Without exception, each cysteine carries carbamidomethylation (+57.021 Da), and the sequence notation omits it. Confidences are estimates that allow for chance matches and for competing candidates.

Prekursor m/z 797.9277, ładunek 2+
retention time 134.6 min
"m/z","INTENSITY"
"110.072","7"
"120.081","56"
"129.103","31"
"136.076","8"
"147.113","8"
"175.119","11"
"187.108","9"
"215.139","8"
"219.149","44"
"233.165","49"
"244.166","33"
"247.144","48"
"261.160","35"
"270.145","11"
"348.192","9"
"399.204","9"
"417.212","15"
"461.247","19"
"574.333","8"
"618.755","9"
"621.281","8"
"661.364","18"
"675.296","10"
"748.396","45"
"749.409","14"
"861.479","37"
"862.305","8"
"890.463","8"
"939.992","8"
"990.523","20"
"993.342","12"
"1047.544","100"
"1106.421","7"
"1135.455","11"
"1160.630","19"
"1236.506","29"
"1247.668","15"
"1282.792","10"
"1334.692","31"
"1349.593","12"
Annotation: y(10) 1047.544 | imm. F 120.081 | a(2) 233.165 | y(7) 748.396 | y(8) 861.479 | b(2) 261.160 | y(13) 1334.692 | y(9) 990.523 | y(4) 461.247 | y(11) 1160.630 | y(6) 661.364 | y(12) 1247.668 | b(4)-18 417.212 | y(1) 175.119 | b(3) 348.192 | y(5) 574.333
Peptide: LFSSLGELSSISAQR (0.99)
Chemical formula: C69H115N19O24
Calculated mass: 1593.8362 Da
Matched intensity: 57%
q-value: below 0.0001
Source protein: SH3 and multiple ankyrin repeat domains protein 3 (SHANK3, Q9BYB0)
Protein positions: 1611-1625
Neutral mass: 1593.841 Da

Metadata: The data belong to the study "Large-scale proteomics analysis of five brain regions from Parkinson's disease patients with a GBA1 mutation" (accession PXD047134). Species: Homo sapiens. Sample conditions: material: brain tissue; clinical group: idiopathic Parkinson's disease. The digesting enzyme was trypsin. Measured on Q Exactive HF (HCD).